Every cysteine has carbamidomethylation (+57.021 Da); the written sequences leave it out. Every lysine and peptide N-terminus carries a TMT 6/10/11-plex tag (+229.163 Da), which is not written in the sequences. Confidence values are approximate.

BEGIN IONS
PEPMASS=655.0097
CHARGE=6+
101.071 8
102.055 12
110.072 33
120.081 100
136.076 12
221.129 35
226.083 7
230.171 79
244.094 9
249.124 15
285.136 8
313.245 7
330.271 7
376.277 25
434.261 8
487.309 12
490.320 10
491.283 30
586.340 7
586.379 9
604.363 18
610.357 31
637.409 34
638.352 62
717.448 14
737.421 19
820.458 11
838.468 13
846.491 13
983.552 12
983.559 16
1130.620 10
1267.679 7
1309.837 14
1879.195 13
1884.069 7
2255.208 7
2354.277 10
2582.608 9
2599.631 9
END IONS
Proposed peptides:
- GFGFVTFENEDVVEKVCEIHFHEINNK, 99%
Mods: only the fixed ones | Formula: C170[13C]12H273N40[15N]3O51S | Error: +0.5 ppm | Backbone bonds with an ion: 15 of 26 | Taxon: Homo sapiens | Neutral mass: 3924.015 Da | Residues whose order the peaks leave open: G1-F2, F7-V12, E14-I19
Peak assignments: imm. F 120.081, cleaved tag 230.171, b_4 638.352, int TF-CO 221.129, imm. H 110.072, a_4 610.357, b_3 491.283, y_1 376.277, b_5 737.421, y_3 604.363, int TF 249.124, y_4 717.448, b_6 838.468, y_5 846.491, y_6 983.552, int EK 487.309, imm. E 102.055, b_6-H2O 820.458, y_7 1130.620, y_15 2354.277, y_2 490.320, int EN 244.094, int VEK 586.379, int HF 285.136, b_2 434.261, y_8 1267.679, int EN-H2O 226.083, y_14 2255.208

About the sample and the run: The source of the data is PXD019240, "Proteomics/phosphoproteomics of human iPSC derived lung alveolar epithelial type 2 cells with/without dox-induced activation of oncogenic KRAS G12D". organism=Homo sapiens. Sample details: strain: iPSC line with NKX2-1 GFP and SFTPC tdTomato reporters; material: iPSC-derived alveolar epithelial type 2 cells; genotype: doxycycline-inducible KRAS G12D in AAVS1; extract: whole proteome; tmt mix: doxycycline vs vehicle. The protease here was trypsin. The instrument used was Q Exactive HF-X. Peaks come from MaxQuant's processed lists, in which most multiply charged fragments are given as 1+.